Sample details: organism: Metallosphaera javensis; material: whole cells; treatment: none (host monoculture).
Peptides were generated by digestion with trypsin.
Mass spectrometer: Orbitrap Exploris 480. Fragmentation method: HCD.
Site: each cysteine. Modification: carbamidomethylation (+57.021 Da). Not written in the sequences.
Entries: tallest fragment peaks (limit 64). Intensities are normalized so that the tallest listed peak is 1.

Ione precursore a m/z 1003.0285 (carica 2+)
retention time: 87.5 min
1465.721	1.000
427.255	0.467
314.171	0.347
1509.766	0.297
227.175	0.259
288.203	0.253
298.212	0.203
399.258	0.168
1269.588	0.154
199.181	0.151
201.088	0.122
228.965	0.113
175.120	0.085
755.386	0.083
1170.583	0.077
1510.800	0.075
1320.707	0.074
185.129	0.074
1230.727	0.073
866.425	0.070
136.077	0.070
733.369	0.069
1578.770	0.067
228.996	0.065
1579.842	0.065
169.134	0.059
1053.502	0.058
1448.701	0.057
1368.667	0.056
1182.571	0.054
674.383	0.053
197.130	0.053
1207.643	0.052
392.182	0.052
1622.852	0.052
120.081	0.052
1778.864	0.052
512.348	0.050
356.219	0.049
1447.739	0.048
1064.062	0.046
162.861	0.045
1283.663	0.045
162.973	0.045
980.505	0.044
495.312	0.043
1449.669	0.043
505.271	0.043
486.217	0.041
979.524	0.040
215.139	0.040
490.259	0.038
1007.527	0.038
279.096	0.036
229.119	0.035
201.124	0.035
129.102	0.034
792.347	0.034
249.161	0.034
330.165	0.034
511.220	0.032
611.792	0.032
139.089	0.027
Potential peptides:
1) ILAEIPVSESYELASDLR | high
Mods: none | Molecular formula: C89H145N21O31 | Mass error: +0.5 ppm | Intensity explained: 66% | Bond coverage: 12 of 17 | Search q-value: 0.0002 | Observed mass: 2004.042 Da
Assignments: 1465.721 y13+ | 427.255 b4+ | 314.171 int. LAE | 227.175 b2+ | 288.203 y2+ | 298.212 b3+ | 399.258 a4+ | 1269.588 y11+ | 199.181 a2+ | 201.088 int. AE | 175.120 y1+ | 185.129 int. LA | 136.077 immonium Y | 733.369 y13++ | 1578.770 y14+ | 169.134 int. PV-CO | 1053.502 y9+ | 1448.701 y13-NH3+ | 1368.667 y12+ | 1182.571 y10+ | 674.383 y6+ | 197.130 int. PV | 1778.864 y16+ | 490.259 y4+ | 229.119 int. DL | 201.124 int. DL-CO